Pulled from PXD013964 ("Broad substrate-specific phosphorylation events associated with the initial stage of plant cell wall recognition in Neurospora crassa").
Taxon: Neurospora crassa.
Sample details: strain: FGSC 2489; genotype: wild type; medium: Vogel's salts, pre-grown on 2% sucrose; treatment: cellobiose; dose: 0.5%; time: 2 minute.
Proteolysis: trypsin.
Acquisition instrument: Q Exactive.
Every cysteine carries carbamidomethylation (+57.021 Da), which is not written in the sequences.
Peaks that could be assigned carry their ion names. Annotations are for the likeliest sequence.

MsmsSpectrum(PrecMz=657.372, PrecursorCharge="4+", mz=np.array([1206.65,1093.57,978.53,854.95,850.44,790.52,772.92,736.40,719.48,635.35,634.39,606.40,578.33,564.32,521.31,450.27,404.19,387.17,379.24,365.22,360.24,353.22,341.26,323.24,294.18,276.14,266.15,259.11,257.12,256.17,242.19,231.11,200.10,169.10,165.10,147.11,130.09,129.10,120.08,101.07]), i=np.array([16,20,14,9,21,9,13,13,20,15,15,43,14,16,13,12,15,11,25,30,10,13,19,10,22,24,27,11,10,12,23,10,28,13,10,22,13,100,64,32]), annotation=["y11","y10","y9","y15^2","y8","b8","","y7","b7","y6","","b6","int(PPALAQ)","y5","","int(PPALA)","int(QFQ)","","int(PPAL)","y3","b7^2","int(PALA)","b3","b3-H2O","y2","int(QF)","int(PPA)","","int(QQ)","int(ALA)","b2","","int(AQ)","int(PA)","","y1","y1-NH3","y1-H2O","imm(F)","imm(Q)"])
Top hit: LKVPPALAQFQQVLDKNTAAQAFK, almost certain
Elemental formula: C121H196N32O33 | Bond coverage: 16 of 23 | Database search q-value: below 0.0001 | Protein: 60S ribosomal protein L8 (NCU04779, Q7S630) | Residues: 21-44 | Neutral mass: 2625.459 Da | Order not shown by the fragments: L1-K2, P4-A6, F10-V13, A20-Q21